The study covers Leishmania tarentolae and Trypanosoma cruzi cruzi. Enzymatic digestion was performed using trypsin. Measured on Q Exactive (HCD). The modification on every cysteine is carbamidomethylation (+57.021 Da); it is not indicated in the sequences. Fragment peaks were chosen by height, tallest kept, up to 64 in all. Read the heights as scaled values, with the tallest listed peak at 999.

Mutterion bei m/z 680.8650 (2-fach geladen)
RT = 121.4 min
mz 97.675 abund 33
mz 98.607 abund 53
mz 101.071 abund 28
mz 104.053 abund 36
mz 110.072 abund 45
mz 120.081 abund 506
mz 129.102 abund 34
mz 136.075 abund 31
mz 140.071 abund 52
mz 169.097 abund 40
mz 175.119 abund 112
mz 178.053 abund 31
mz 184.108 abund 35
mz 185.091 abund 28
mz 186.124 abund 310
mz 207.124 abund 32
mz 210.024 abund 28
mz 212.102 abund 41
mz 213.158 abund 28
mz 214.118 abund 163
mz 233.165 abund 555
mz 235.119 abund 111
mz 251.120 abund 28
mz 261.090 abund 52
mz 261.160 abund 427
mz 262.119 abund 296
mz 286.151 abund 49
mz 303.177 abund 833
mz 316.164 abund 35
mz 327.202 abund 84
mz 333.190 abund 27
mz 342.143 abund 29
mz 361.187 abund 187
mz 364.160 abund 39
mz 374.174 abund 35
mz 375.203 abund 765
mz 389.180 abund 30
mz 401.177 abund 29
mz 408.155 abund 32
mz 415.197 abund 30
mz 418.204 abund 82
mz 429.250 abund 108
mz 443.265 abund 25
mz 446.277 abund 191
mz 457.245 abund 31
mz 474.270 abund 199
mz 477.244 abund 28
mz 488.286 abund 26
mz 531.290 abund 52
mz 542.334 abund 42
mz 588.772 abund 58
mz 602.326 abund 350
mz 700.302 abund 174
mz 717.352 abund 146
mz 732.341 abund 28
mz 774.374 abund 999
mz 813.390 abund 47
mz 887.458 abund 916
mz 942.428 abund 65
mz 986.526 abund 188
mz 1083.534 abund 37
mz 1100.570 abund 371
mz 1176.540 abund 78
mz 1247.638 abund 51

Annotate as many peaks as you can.
| m/z | ion |
|---|---|
| 175.119 | y1 +R |
| 303.177 | y2 +Q |
| 418.204 | y3 +D |
| 531.290 | y4 +I |
| 602.326 | y5 +A |
| 717.352 | y6 +D |
| 774.374 | y7 +G |
| 887.458 | y8 +L |
| 986.526 | y9 +V |
| 1100.570 | y10 +N |
| 1247.638 | y11 +F |
| 261.160 | b2 +IF |
| 375.203 | b3 +N |
| 474.270 | b4 +V |
| 286.151 | y2-NH3 |
| 401.177 | y3-NH3 |
| 1083.534 | y10-NH3 |
| 457.245 | b4-NH3 |
| 233.165 | a2 |
| 446.277 | a4 |
| 186.124 | int(NV-CO) |
| 213.158 | int(VL) |
| 214.118 | int(NV) |
| 262.119 | int(FN) |
| 327.202 | int(NVL) |
| 361.187 | int(FNV) |
| 101.071 | Imm-Q |
| 120.081 | Imm-F |

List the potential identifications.
#1 IFNVLGDAIDQR (very strong)
Probable co-eluting peptide: QTFMELLPHEIPHCMR [z=3] - y5 700.302, y6 813.390, y7 942.428, y9 1176.540